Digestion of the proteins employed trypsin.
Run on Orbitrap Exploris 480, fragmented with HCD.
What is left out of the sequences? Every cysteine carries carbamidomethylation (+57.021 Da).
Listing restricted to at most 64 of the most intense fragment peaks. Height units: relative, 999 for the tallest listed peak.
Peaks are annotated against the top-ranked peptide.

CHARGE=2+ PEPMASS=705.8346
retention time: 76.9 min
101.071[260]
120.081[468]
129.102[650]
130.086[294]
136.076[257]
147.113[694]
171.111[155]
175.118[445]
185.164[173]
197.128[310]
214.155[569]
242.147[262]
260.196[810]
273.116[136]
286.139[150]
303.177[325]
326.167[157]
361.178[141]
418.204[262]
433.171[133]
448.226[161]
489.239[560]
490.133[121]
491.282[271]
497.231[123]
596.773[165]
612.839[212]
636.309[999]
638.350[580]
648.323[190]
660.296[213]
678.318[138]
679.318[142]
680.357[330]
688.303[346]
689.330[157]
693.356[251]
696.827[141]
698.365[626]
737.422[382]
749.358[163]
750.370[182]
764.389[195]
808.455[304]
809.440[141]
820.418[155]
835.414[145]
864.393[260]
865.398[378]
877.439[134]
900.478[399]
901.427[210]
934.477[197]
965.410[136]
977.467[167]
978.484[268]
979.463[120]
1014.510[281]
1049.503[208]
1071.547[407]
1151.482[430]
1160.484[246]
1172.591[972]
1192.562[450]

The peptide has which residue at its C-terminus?
K, that is, lysine.

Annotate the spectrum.
147.113 y1 +K; 260.196 y2 +L; 680.357 y6; 808.455 y7 +K; 648.323 y12²⁺; 490.133 b5; 965.410 b9; 1151.482 b11 +AD; 129.102 y1-H2O; 130.086 y1-NH3; 696.827 p-H2O²⁺; 120.081 imm. F

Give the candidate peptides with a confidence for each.
DGDDSIKSFADLK
How sure: 0.90